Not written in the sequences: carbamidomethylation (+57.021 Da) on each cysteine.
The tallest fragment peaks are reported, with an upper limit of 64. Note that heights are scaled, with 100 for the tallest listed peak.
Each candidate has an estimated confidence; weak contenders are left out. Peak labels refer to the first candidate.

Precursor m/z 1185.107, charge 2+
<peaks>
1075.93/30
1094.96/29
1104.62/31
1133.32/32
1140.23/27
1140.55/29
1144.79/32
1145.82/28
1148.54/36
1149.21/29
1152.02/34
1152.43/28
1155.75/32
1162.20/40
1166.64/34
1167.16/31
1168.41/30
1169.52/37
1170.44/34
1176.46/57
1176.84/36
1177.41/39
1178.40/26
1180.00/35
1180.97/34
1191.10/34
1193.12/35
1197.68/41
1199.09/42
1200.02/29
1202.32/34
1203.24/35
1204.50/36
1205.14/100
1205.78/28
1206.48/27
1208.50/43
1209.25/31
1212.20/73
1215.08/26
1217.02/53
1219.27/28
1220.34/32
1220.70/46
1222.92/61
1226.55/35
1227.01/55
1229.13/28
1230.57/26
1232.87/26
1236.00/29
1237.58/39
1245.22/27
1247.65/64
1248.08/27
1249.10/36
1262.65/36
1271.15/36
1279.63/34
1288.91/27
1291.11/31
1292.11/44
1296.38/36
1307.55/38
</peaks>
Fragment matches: {"y11": 1155.75}
Best hit: FEAGTPNIADVVGFGAAIDYLTK, low, 60%

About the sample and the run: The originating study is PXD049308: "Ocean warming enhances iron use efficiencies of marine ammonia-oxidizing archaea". Sample: Nitrosopumilus maritimus SCM1. Sample details: strain: SCM1; material: whole cells; medium: trace metal clean medium with 1 mM ammonia. Proteins were proteolysed with trypsin. Spectra were acquired on Orbitrap Fusion. Fragments were measured at unit resolution, so match them within 0.5 m/z.